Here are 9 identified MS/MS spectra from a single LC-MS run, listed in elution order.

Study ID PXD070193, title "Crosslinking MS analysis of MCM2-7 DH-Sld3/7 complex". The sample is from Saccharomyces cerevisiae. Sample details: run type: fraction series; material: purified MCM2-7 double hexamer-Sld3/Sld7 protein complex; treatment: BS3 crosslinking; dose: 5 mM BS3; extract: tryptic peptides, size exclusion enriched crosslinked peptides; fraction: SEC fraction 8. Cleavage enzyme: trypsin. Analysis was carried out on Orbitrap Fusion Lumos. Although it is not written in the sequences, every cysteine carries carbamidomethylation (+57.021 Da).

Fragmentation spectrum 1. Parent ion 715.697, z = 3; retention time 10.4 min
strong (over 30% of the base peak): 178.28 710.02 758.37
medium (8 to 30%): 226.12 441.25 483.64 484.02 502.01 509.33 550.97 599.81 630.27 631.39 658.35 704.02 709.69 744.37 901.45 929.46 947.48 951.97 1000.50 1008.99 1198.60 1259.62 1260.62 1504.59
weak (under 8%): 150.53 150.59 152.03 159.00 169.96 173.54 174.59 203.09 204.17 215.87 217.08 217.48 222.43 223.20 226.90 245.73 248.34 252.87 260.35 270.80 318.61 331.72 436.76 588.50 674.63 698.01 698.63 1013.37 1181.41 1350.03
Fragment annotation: 758.37 = y_7, 1000.50 = y_9, 1198.60 = y_11, 599.81 = y_11(2+), 744.37 = y_14(2+), 901.45 = y_17(2+), 951.97 = y_18(2+), 1008.99 = y_19(2+), 658.35 = b_6, 947.48 = b_9, 1259.62 = b_12, 226.12 = b_2-NH3, 929.46 = b_9-H2O, 709.69 = p-H2O(3+), 710.02 = p-NH3(3+), 441.25 = internal-PTNK, 1260.62 = b_12 M+1
Proposed sequence: KNTSNITSTPTNKPPENSSK
Probability correct: 0.90
Intensity explained: 48% | Organism: Saccharomyces cerevisiae

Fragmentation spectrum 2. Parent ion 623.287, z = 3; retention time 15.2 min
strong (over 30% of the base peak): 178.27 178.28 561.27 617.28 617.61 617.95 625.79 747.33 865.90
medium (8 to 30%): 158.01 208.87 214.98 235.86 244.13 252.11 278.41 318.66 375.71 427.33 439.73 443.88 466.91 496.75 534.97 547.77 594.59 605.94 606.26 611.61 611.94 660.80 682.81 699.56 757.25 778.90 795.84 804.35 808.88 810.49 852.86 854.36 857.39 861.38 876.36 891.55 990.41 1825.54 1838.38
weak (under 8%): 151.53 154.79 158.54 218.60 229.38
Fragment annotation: 747.33 = y_6, 876.36 = y_7, 990.41 = y_8, 808.88 = y_13(2+), 865.90 = y_14(2+), 252.11 = b_2, 318.66 = b_5(2+), 439.73 = b_7(2+), 496.75 = b_8(2+), 561.27 = b_9(2+), 625.79 = b_10(2+), 682.81 = b_11(2+), 804.35 = b_13(2+), 861.38 = b_14(2+), 244.13 = y_2-NH3, 857.39 = y_14-NH3(2+), 795.84 = b_13-NH3(2+), 852.86 = b_14-NH3(2+), 617.28 = p-H2O(3+), 617.61 = p-NH3(3+), 617.95 = p-NH3(3+) M+1
Proposed sequence: HNLRDLENEENENNK
Probability correct: 0.99
Intensity explained: 63% | Organism: Saccharomyces cerevisiae

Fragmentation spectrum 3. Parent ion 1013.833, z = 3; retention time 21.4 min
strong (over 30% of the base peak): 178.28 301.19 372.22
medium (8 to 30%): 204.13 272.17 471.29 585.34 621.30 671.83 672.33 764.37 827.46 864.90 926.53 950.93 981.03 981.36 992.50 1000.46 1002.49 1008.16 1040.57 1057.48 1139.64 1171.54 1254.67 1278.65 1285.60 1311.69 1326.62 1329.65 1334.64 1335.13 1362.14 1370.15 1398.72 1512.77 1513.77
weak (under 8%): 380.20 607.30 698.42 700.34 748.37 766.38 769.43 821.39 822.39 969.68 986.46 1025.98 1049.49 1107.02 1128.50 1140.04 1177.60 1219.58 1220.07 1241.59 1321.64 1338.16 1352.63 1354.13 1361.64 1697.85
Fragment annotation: 204.13 = y_2, 301.19 = y_3, 372.22 = y_4, 471.29 = y_5, 585.34 = y_6, 698.42 = y_7, 827.46 = y_8, 926.53 = y_9, 1040.57 = y_10, 1139.64 = y_11, 1254.67 = y_12, 1311.69 = y_13, 1398.72 = y_14, 1512.77 = y_15, 1697.85 = y_17, 380.20 = b_3, 766.38 = b_6, 1000.46 = b_8, 1128.50 = b_9, 1241.59 = b_10, 621.30 = b_10(2+), 671.83 = b_11(2+), 700.34 = b_12(2+), 764.37 = b_13(2+), 821.39 = b_14(2+), 864.90 = b_15(2+), 950.93 = b_17(2+), 1057.48 = b_19(2+), 1107.02 = b_20(2+), 1171.54 = b_21(2+), 1334.64 = b_24(2+), 1370.15 = b_25(2+), 1321.64 = y_25-H2O(2+), 748.37 = b_6-H2O, 1177.60 = b_10-CH4SO, 1278.65 = b_11-CH4SO, 1361.64 = b_25-NH3(2+), 992.50 = p-CH4SO(3+), 1008.16 = p-NH3(3+), 672.33 = b_11(2+) M+1, 1335.13 = b_24(2+) M+1, 1362.14 = b_25-NH3(2+) M+1, 1513.77 = y_15 M+1
Proposed sequence: KNHKEEM(+15.99)SQLTGQNSGDVNVEINVAPGK
Probability correct: 0.99
Intensity explained: 73% | Organism: Homo sapiens

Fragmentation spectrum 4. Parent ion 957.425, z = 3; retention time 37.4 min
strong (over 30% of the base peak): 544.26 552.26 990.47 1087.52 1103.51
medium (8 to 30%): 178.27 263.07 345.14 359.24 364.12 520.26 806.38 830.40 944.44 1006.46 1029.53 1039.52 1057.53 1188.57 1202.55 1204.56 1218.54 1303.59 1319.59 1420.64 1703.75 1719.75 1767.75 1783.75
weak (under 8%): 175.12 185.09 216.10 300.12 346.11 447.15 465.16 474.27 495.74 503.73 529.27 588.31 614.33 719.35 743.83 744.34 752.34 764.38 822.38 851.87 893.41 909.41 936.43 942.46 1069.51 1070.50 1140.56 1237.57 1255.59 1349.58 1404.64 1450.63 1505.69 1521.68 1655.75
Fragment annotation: 175.12 = y_1, 359.24 = y_3, 474.27 = y_4, 588.31 = y_5, 719.35 = y_6, 806.38 = y_7, 893.41 = y_8, 990.47 = y_9, 495.74 = y_9(2+), 1087.52 = y_10, 544.26 = y_10(2+), 1202.55 = y_11, 1349.58 = y_12, 1450.63 = y_13, 216.10 = b_2, 345.14 = b_3, 614.33 = b_5, 830.40 = b_7, 944.44 = b_8, 1057.53 = b_9, 529.27 = b_9(2+), 1204.56 = b_10, 1319.59 = b_11, 1420.64 = b_12, 1521.68 = b_13, 1783.75 = b_15, 1069.51 = y_10-H2O, 1070.50 = y_10-NH3, 1039.52 = b_9-H2O, 520.26 = b_9-H2O(2+), 1140.56 = b_10-CH4SO, 1255.59 = b_11-CH4SO, 752.34 = b_13-H2O(2+), 1719.75 = b_15-CH4SO, 1029.53 = a_9, 185.09 = internal-PS, 263.07 = internal-M(+15.99)D, 346.11 = internal-M(+15.99)DT-H2O, 364.12 = internal-M(+15.99)DT, 465.16 = internal-M(+15.99)DTT
Proposed sequence: TNEIRSENLM(+15.99)DTTM(+15.99)DPPSSMNDALR
Probability correct: 0.99
Intensity explained: 67% | Organism: Saccharomyces cerevisiae

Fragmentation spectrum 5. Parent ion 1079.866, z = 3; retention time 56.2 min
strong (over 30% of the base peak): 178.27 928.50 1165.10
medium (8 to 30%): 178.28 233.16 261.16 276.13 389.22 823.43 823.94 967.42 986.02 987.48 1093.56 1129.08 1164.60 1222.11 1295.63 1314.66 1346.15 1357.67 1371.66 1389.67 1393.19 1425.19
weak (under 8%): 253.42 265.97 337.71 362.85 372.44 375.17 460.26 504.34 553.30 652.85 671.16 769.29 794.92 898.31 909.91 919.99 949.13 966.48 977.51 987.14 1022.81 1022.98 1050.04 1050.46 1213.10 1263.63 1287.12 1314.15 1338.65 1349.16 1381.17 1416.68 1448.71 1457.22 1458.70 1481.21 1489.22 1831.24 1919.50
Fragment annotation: 553.30 = y_10(2+), 652.85 = y_12(2+), 794.92 = y_15(2+), 823.43 = y_16(2+), 928.50 = y_18(2+), 986.02 = y_19(2+), 1050.04 = y_20(2+), 1093.56 = y_21(2+), 1129.08 = y_22(2+), 1164.60 = y_23(2+), 1222.11 = y_24(2+), 1295.63 = y_25(2+), 1346.15 = y_26(2+), 1389.67 = y_27(2+), 1425.19 = y_28(2+), 1489.22 = y_29(2+), 261.16 = b_2, 389.22 = b_3, 460.26 = b_4, 919.99 = y_18-NH3(2+), 977.51 = y_19-NH3(2+), 1213.10 = y_24-H2O(2+), 1263.63 = y_25-CH4SO(2+), 1287.12 = y_25-NH3(2+), 1314.15 = y_26-CH4SO(2+), 1357.67 = y_27-CH4SO(2+), 1381.17 = y_27-NH3(2+), 1393.19 = y_28-CH4SO(2+), 1416.68 = y_28-NH3(2+), 1457.22 = y_29-CH4SO(2+), 233.16 = a_2, 276.13 = internal-FQ, 823.94 = y_16(2+) M+1, 1165.10 = y_23(2+) M+1, 1314.66 = y_26-CH4SO(2+) M+1
Proposed sequence: LFQASTM(+15.99)DAASQDPIGGLNQASGTSLSEIRR
Probability correct: 0.99
Intensity explained: 71% | Organism: Saccharomyces cerevisiae

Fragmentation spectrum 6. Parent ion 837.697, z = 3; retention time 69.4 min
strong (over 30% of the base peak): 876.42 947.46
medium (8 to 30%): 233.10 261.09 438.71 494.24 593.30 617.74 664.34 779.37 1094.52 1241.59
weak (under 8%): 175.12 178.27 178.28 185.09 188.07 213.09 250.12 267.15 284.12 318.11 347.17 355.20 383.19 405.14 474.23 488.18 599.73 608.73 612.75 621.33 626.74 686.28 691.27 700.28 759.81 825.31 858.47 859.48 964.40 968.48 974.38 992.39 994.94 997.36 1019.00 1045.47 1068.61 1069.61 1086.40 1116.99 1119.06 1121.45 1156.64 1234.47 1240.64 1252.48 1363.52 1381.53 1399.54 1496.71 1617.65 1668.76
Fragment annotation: 175.12 = y_1, 347.17 = y_3, 494.24 = y_4, 593.30 = y_5, 664.34 = y_6, 779.37 = y_7, 876.42 = y_8, 438.71 = y_8(2+), 947.46 = y_9, 474.23 = y_9(2+), 1094.52 = y_10, 1241.59 = y_11, 261.09 = b_2, 318.11 = b_3, 405.14 = b_4, 825.31 = b_8, 997.36 = b_10, 1496.71 = y_14-H2O, 1668.76 = y_16-H2O, 994.94 = y_19-NH3(2+), 1045.47 = y_20-NH3(2+), 1116.99 = y_22-H2O(2+), 488.18 = b_5-H2O, 1252.48 = b_13-H2O, 1399.54 = b_14-H2O, 1617.65 = b_16-H2O, 233.10 = a_2, 185.09 = internal-PD-CO, 213.09 = internal-PD, 284.12 = internal-APD, 383.19 = internal-PDAV
Proposed sequence: MEGSTGFDGDATTFFAPDAVFGDR
Probability correct: 0.99
Intensity explained: 75% | Organism: Saccharomyces cerevisiae

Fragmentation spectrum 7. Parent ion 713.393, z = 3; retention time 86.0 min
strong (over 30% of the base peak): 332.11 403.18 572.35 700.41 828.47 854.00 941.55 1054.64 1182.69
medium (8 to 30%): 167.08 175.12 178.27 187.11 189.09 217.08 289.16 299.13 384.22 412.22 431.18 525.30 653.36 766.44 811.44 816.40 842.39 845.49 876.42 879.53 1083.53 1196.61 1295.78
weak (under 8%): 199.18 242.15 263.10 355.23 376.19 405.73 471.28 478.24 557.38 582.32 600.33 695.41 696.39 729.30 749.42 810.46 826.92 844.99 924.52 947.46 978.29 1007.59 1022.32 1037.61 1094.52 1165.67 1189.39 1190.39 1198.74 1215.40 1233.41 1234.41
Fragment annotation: 175.12 = y_1, 217.08 = b_2, 332.11 = b_3, 431.18 = b_4, 729.30 = b_7, 842.39 = b_8, 1083.53 = b_10, 1196.61 = b_11, 189.09 = a_2, 403.18 = a_4, 299.13 = internal-PSN, 355.23 = internal-ILQ, 412.22 = internal-PSNI, 525.30 = internal-PSNIL, 653.36 = internal-PSNILQ
Proposed sequence: SEDVPSNILQLLQQKNRR
Probability correct: 0.90
Intensity explained: 32% | Organism: Saccharomyces cerevisiae

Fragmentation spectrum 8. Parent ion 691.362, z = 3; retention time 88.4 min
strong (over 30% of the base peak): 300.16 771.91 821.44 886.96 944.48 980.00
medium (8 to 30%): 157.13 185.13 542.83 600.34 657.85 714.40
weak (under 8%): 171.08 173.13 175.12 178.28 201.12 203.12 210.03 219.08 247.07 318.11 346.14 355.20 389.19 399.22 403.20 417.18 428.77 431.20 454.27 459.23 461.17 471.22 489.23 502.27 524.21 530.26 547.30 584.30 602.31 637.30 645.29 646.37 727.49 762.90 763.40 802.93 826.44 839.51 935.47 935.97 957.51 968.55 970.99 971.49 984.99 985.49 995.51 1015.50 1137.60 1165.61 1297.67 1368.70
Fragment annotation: 175.12 = y_1, 727.49 = y_6, 428.77 = y_7(2+), 542.83 = y_9(2+), 600.34 = y_10(2+), 657.85 = y_11(2+), 714.40 = y_12(2+), 771.91 = y_13(2+), 821.44 = y_14(2+), 886.96 = y_15(2+), 944.48 = y_16(2+), 980.00 = y_17(2+), 185.13 = b_2, 300.16 = b_3, 431.20 = b_4, 530.26 = b_5, 645.29 = b_6, 839.51 = y_7-NH3, 968.55 = y_8-NH3, 1297.67 = y_11-NH3, 762.90 = y_13-H2O(2+), 763.40 = y_13-NH3(2+), 935.47 = y_16-H2O(2+), 935.97 = y_16-NH3(2+), 970.99 = y_17-H2O(2+), 971.49 = y_17-NH3(2+), 157.13 = a_2, 403.20 = a_4, 502.27 = a_5, 219.08 = internal-DM-CO, 247.07 = internal-DM, 318.11 = internal-ADM, 346.14 = internal-DMV, 417.18 = internal-ADMV, 459.23 = internal-MVDI, 461.17 = internal-DMVD
Proposed sequence: LADMVDIDDVEEALRLVR
Probability correct: 0.99
Intensity explained: 89% | Organism: Saccharomyces cerevisiae

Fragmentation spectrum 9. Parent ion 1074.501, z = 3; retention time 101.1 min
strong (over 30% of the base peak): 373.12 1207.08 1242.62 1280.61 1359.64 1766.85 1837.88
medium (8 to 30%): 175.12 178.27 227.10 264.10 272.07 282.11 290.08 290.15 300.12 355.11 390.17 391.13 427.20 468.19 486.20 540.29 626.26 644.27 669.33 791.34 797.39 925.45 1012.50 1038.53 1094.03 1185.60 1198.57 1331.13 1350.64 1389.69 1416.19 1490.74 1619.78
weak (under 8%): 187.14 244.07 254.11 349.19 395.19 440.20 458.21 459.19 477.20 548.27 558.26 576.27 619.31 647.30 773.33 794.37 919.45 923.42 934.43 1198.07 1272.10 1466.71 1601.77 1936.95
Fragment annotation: 175.12 = y_1, 290.15 = y_2, 427.20 = y_3, 540.29 = y_4, 669.33 = y_5, 797.39 = y_6, 925.45 = y_7, 1038.53 = y_8, 1185.60 = y_9, 1242.62 = y_10, 1389.69 = y_11, 1490.74 = y_12, 1619.78 = y_13, 1766.85 = y_14, 1837.88 = y_15, 919.45 = y_15(2+), 1936.95 = y_16, 1012.50 = y_17(2+), 1094.03 = y_18(2+), 1207.08 = y_20(2+), 1280.61 = y_21(2+), 1331.13 = y_22(2+), 1359.64 = y_23(2+), 1416.19 = y_24(2+), 1466.71 = y_25(2+), 290.08 = b_2, 391.13 = b_3, 1601.77 = y_13-H2O, 1198.07 = y_20-H2O(2+), 1198.57 = y_20-NH3(2+), 1272.10 = y_21-NH3(2+), 1350.64 = y_23-H2O(2+), 272.07 = b_2-H2O, 373.12 = b_3-H2O, 486.20 = b_4-H2O, 644.27 = b_6-H2O, 791.34 = b_7-H2O, 227.10 = internal-PE, 390.17 = internal-PEY, 477.20 = internal-PEYS, 576.27 = internal-PEYSV, 647.30 = internal-PEYSVA
Proposed sequence: ECTIGTFPEYSVAFETFGFLQQELHDR
Probability correct: 0.99
Intensity explained: 83% | Organism: Saccharomyces cerevisiae